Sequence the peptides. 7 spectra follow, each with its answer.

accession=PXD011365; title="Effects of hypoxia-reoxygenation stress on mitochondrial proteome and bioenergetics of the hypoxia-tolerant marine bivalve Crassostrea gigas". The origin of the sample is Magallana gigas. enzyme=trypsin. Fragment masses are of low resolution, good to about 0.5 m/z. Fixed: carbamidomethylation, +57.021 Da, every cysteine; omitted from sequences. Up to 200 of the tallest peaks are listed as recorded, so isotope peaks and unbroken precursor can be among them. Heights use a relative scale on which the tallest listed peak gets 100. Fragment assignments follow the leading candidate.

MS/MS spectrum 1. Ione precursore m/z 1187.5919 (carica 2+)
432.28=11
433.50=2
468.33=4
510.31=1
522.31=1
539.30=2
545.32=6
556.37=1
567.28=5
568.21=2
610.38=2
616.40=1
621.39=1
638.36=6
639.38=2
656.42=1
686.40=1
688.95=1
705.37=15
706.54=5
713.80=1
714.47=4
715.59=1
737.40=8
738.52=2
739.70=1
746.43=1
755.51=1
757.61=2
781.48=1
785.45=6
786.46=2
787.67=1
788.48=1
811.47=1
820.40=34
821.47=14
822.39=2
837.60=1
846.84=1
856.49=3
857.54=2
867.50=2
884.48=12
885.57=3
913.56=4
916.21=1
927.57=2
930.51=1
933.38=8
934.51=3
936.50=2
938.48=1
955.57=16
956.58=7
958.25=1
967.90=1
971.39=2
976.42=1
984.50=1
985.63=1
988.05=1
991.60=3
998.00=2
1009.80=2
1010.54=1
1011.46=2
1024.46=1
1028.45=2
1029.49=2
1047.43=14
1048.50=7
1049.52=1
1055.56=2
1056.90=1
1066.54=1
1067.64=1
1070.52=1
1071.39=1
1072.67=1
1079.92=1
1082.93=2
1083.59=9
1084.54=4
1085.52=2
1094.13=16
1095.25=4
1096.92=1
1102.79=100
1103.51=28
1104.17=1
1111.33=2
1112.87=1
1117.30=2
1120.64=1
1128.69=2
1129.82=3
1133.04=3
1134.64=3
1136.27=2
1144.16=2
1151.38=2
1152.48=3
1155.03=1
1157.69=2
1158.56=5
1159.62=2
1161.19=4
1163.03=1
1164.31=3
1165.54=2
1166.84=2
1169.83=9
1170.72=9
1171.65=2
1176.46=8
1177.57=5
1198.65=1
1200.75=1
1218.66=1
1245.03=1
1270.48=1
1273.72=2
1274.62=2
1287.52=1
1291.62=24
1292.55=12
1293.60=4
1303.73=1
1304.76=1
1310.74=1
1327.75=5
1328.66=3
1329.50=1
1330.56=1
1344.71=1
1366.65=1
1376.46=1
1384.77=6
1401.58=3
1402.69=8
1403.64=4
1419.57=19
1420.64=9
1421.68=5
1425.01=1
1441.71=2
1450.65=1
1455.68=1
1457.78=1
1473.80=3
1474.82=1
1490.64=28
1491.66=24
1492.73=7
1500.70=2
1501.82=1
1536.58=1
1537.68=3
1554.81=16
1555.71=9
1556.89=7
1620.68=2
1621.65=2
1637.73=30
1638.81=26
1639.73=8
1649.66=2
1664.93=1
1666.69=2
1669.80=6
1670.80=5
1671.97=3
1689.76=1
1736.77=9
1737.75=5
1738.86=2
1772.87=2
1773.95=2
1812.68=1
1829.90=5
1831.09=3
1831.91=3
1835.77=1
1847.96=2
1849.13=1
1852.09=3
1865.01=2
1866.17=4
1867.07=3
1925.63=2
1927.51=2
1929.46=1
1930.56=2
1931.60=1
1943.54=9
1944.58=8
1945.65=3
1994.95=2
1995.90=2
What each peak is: y4 at 432.28 | y5 at 545.32 | y6 at 705.37 | y7 at 820.40 | y9 at 1047.43 | y11 at 1291.62 | y12 at 1419.57 | y13 at 1490.64 | y14 at 1637.73 | y15 at 1736.77 | y19++ at 1102.79 | b6 at 638.36 | b7 at 737.40 | b8 at 884.48 | b9 at 955.57 | b10 at 1083.59 | b12 at 1327.75 | b13 at 1441.71 | b14 at 1554.81 | b15 at 1669.80 | b16 at 1829.90 | y9-H2O at 1029.49 | y10-H2O at 1158.56 | y12-H2O at 1401.58 | y12-NH3 at 1402.69 | y16-NH3 at 1847.96 | b14-NH3 at 1537.68 | a8 at 856.49 | a9 at 927.57 | y8 or y16++ at 933.38 | b6 M+1 at 639.38 | y6 M+1 at 706.54 | b7 M+1 at 738.52 | y7 M+1 at 821.47 | b8 M+1 at 885.57 | b9 M+1 at 956.58 | y9 M+1 at 1048.50 | b10 M+1 at 1084.54 | y11 M+1 at 1292.55 | b12 M+1 at 1328.66 | y12-NH3 M+1 at 1403.64 | y12 M+1 at 1420.64 | y13 M+1 at 1491.66 | b14 M+1 at 1555.71 | y14 M+1 at 1638.81 | b15 M+1 at 1670.80 | y15 M+1 at 1737.75 | b16 M+1 at 1831.09 | y16-NH3 M+1 at 1849.13
Leading candidate: AVPIEQVFAQDENIDCIGVTR
Match confidence: 0.99
Intensity explained: 60%
Cleavages seen: 12 of 20
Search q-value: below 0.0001

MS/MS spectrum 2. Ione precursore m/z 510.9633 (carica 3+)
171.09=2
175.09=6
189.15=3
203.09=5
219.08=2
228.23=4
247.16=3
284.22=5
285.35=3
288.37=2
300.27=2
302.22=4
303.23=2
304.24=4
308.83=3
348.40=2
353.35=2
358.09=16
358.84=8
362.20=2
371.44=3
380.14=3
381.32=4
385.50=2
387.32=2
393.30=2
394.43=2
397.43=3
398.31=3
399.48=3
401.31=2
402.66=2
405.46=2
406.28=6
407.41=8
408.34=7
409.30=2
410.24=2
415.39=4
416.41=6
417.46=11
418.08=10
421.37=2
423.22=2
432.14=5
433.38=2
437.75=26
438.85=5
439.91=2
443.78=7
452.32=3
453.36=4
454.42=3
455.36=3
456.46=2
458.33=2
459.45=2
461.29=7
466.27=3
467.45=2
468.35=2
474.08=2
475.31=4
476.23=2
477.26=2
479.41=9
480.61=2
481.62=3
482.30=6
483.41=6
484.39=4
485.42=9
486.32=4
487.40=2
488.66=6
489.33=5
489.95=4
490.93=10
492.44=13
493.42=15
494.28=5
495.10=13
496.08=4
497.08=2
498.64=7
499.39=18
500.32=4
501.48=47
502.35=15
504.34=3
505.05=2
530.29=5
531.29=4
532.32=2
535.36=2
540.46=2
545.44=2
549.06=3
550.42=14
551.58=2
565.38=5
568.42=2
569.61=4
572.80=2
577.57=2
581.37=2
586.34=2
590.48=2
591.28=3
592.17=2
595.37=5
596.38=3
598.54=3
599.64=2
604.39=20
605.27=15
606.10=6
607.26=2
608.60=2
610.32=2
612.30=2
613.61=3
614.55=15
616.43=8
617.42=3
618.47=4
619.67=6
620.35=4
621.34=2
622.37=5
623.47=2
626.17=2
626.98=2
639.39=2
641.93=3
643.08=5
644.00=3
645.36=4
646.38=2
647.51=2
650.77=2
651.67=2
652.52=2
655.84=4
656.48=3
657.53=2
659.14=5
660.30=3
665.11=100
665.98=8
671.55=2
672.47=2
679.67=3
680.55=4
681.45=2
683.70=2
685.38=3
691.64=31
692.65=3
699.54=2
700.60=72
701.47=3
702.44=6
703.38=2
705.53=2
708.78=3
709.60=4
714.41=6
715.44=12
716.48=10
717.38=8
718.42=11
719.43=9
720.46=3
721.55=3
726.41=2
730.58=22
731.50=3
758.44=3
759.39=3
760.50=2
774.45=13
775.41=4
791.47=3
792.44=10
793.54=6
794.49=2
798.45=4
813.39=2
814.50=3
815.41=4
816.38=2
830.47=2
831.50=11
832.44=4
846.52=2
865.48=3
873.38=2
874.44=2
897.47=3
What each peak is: y4 at 485.42 | y5 at 616.43 | y6 at 715.44 | y10++ at 550.42 | y11++ at 614.55 | y12++ at 665.11 | y13++ at 700.60 | b2 at 203.09 | y13-H2O++ at 691.64 | y4 M+1 at 486.32 | y5 M+1 at 617.42
Leading candidate: MATQLTGLVMPIKK
Match confidence: 0.99
Intensity explained: 24%
Cleavages seen: 7 of 13
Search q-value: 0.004

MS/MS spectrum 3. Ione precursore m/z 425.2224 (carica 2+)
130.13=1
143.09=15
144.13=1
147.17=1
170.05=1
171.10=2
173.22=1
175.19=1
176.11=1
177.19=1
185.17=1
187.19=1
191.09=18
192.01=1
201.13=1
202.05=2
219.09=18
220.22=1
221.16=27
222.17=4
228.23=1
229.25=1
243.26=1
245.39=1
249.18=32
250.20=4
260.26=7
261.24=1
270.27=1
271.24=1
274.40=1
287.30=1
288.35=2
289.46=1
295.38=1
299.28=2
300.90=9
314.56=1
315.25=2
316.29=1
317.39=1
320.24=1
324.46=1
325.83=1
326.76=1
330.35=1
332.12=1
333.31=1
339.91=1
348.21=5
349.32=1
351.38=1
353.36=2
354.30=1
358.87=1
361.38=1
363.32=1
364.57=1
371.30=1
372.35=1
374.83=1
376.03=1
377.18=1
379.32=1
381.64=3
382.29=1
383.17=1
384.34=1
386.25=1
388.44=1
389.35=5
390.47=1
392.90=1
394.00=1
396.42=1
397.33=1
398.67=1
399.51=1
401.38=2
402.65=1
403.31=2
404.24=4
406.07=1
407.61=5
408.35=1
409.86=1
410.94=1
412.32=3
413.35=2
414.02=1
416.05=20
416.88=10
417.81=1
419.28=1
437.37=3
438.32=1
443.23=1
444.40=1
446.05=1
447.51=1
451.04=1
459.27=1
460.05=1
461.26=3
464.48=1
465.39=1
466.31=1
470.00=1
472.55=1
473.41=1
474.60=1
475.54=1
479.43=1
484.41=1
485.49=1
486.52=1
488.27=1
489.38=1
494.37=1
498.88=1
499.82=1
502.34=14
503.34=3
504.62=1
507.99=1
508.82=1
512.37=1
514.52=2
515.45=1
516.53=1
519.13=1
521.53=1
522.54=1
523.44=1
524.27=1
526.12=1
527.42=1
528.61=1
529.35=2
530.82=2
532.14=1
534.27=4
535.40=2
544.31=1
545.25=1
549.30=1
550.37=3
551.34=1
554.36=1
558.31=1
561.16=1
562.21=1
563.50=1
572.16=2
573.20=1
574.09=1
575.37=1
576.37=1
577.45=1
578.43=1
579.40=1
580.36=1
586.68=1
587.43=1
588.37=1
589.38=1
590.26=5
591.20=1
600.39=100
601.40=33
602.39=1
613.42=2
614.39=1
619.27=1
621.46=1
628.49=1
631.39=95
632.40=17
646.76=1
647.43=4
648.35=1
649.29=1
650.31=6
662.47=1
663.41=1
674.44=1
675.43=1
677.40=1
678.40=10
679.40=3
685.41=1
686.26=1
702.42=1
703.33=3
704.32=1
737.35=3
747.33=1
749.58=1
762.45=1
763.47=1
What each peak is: y2 at 260.26 | y3 at 389.35 | y4 at 502.34 | y5 at 631.39 | b2 at 219.09 | b3 at 348.21 | b4 at 461.26 | b5 at 590.26 | b6 at 703.33 | y5-H2O at 613.42 | a2 at 191.09 | prec-H2O++ at 416.05 | y3 M+1 at 390.47 | y4 M+1 at 503.34 | b5 M+1 at 591.20 | y5-H2O M+1 at 614.39 | y5 M+1 at 632.40 | b6 M+1 at 704.32
Leading candidate: SMELELK
Match confidence: 0.99
Intensity explained: 35%
Cleavages seen: 5 of 6
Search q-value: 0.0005

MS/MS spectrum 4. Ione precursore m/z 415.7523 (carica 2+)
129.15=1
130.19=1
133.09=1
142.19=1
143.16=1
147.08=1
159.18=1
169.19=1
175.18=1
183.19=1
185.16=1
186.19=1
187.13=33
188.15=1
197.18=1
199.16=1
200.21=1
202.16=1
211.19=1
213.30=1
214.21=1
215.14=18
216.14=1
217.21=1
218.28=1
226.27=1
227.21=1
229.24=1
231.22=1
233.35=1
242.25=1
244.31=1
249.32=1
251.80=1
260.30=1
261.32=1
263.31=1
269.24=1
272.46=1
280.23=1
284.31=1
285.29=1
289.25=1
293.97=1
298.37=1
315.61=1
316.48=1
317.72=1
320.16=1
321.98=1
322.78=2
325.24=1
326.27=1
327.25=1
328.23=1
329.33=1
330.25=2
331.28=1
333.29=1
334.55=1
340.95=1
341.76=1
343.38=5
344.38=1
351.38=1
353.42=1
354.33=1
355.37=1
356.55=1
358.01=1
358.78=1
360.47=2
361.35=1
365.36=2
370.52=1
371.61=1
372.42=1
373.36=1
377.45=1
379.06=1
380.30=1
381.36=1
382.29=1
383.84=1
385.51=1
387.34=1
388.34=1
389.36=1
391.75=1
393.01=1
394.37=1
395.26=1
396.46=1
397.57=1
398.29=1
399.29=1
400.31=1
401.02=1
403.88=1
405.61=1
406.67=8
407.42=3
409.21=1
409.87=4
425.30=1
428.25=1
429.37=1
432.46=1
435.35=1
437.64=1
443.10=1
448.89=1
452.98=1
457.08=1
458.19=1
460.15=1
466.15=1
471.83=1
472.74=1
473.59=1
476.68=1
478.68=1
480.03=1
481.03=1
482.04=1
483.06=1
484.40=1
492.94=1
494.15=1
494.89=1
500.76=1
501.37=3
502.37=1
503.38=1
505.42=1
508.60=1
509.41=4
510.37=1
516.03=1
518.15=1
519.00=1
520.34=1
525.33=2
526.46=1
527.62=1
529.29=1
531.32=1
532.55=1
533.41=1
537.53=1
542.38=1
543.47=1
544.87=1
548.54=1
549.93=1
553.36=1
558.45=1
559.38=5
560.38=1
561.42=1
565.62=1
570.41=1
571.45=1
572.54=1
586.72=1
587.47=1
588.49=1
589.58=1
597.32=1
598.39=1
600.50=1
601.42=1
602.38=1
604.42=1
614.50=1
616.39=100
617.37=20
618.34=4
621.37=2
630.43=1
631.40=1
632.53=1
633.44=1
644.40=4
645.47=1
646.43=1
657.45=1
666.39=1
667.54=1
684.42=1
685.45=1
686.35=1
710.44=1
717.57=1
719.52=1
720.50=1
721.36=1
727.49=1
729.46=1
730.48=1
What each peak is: y4 at 501.37 | y5 at 616.39 | b2 at 215.14 | b3 at 330.25 | a2 at 187.13 | prec-H2O++ at 406.67 | y5 M+1 at 617.37
Leading candidate: TIDLQLK
Match confidence: 0.98
Intensity explained: 60%
Cleavages seen: 2 of 6
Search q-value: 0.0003

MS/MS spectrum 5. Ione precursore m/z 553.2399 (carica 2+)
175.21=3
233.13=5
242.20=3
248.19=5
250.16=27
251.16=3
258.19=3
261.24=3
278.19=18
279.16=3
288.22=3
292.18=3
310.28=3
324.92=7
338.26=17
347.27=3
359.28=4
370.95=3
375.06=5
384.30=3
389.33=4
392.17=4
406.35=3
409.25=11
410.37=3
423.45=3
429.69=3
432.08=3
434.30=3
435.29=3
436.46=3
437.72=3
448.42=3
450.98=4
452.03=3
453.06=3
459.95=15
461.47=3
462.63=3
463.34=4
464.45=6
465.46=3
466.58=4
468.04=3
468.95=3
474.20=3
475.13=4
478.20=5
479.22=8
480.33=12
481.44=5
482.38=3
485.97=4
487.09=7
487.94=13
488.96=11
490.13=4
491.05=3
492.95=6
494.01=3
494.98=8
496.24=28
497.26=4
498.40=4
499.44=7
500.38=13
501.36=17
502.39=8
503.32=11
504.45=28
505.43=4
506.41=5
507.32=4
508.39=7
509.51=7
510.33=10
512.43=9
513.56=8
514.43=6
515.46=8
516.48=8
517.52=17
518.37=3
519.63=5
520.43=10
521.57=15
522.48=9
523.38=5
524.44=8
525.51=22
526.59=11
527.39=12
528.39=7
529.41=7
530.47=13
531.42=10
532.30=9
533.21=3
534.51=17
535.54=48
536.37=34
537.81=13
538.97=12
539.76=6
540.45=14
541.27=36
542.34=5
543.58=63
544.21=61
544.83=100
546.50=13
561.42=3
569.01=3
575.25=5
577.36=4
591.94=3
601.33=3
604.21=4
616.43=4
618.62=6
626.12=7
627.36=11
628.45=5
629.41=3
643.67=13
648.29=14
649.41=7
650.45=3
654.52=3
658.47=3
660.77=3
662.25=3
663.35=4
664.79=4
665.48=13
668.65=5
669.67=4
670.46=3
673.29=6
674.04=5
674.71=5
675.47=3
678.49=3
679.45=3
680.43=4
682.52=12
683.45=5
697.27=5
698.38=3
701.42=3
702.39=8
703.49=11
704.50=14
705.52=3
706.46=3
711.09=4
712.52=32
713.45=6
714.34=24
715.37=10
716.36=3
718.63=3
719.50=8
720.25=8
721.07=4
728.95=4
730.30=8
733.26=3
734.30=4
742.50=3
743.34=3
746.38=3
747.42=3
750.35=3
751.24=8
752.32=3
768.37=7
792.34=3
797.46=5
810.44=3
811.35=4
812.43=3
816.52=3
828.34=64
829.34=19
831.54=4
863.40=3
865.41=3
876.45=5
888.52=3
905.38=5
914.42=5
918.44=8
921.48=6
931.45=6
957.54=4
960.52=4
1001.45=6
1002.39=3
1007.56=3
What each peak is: y1 at 175.21 | y2 at 338.26 | y3 at 409.25 | y4 at 480.33 | y5 at 627.36 | y6 at 714.34 | y7 at 828.34 | y8++ at 496.24 | b2 at 278.19 | b4 at 479.22 | b7 at 768.37 | b8 at 931.45 | a2 at 250.16 | prec-H2O++ at 544.21 | y3 M+1 at 410.37 | y4 M+1 at 481.44 | y5 M+1 at 628.45 | y6 M+1 at 715.37 | y7 M+1 at 829.34
Leading candidate: NYNSM[Oxidation]AAYR
Match confidence: 0.99
Intensity explained: 20%
Cleavages seen: 8 of 8
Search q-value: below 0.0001

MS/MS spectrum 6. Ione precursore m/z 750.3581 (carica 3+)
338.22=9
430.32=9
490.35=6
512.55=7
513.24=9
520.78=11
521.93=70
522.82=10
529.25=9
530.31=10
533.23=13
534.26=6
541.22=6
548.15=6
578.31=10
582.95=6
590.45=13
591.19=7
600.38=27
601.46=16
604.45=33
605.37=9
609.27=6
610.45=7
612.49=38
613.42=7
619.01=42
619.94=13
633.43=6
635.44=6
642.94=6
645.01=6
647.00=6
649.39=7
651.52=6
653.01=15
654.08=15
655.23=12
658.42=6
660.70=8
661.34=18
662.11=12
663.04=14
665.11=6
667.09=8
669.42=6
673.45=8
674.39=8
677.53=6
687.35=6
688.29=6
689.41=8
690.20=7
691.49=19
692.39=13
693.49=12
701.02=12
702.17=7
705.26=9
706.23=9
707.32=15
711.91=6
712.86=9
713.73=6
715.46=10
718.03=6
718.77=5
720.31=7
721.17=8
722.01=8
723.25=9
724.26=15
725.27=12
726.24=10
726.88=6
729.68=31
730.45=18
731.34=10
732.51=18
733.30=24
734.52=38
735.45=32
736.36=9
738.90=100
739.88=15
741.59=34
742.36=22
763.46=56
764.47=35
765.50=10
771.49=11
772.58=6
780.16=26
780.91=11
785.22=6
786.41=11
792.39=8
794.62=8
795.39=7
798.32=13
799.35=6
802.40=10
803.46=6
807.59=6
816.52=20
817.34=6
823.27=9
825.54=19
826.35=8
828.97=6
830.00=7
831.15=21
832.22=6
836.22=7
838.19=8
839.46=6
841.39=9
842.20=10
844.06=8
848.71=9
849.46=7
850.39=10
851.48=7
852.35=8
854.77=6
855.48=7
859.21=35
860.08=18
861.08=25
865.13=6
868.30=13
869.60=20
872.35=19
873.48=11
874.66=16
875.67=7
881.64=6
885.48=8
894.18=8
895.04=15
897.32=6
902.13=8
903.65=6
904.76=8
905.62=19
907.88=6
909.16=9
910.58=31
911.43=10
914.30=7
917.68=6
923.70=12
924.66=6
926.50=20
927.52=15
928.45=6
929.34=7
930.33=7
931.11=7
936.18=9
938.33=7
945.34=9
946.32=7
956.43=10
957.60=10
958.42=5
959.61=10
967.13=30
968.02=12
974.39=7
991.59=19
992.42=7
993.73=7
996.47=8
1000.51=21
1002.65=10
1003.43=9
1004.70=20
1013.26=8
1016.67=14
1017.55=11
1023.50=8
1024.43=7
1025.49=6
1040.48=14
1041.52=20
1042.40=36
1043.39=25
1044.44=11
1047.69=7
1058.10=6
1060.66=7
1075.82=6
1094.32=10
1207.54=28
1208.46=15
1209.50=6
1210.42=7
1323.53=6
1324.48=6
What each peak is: y4 at 430.32 | y5 at 529.25 | y6 at 600.38 | y7 at 763.46 | y8 at 926.50 | y9 at 1040.48 | y13++ at 701.02 | y15++ at 780.16 | y17++ at 859.21 | b6 at 533.23 | b10 at 849.46 | b15 at 1323.53 | b17++ at 825.54 | b18++ at 861.08 | b19++ at 910.58 | b20++ at 967.13 | b21++ at 1016.67 | b6 M+1 at 534.26 | y7 M+1 at 764.47 | y8 M+1 at 927.52 | b15 M+1 at 1324.48
Leading candidate: YSPGGAGTGTGDGMNYYAVIVAK
Match confidence: 0.90
Intensity explained: 16%
Cleavages seen: 11 of 22
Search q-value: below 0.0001

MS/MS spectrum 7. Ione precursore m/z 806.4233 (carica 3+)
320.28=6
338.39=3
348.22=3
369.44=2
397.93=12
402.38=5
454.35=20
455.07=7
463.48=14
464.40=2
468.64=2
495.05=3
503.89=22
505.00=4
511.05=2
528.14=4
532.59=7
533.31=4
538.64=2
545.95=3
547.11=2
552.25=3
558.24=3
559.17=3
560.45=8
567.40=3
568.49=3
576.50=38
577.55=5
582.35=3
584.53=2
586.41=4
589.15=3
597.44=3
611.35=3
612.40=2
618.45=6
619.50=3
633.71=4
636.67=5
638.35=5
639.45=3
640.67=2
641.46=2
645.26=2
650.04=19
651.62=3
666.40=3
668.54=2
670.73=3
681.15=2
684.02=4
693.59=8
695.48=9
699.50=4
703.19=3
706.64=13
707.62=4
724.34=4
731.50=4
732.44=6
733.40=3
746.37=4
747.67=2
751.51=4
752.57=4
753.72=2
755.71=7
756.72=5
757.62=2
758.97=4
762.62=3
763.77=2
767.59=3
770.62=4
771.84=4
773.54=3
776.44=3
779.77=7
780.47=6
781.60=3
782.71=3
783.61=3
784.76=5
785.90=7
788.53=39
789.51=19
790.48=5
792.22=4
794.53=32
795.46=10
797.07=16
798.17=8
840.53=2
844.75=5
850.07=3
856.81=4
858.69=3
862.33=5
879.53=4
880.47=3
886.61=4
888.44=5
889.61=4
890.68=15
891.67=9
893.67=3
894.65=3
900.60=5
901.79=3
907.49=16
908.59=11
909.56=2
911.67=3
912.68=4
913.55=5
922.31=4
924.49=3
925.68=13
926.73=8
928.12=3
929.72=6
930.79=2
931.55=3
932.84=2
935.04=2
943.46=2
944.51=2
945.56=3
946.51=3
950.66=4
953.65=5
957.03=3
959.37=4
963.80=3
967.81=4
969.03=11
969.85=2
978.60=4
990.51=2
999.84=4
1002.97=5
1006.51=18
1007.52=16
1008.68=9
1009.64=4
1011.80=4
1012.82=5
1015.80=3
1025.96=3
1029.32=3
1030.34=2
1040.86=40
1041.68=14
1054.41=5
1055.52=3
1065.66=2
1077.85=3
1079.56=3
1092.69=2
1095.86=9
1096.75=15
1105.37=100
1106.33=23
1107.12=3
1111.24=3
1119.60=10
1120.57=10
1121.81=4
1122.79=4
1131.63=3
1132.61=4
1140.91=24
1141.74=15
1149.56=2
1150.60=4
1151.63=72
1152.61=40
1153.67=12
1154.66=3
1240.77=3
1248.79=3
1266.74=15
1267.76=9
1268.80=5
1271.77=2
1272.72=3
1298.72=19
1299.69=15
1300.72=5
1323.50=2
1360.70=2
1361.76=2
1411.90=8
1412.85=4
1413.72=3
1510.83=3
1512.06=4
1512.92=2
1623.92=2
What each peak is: y3 at 402.38 | y5 at 618.45 | y6 at 731.50 | y7 at 788.53 | y8++ at 463.48 | y10 at 1151.63 | y10++ at 576.50 | y11 at 1298.72 | y11++ at 650.04 | y12 at 1411.90 | y12++ at 706.64 | y13 at 1510.83 | y14 at 1623.92 | y16++ at 890.68 | y18++ at 969.03 | y20++ at 1040.86 | y21++ at 1105.37 | y22++ at 1140.91 | b7 at 638.35 | b8 at 695.48 | b9 at 794.53 | b9++ at 397.93 | b10 at 907.49 | b11 at 1006.51 | b11++ at 503.89 | b12 at 1119.60 | b12++ at 560.45 | b13 at 1266.74 | b10++ or a5 at 454.35 | y5 M+1 at 619.50 | y7 M+1 at 789.51 | b9 M+1 at 795.46 | b10 M+1 at 908.59 | y10 M+1 at 1152.61 | b13 M+1 at 1267.76 | y11 M+1 at 1299.69 | y12 M+1 at 1412.85
Leading candidate: HAEGSGVGVIVLFPEHGISEVQR
Match confidence: 0.99
Intensity explained: 51%
Cleavages seen: 16 of 22
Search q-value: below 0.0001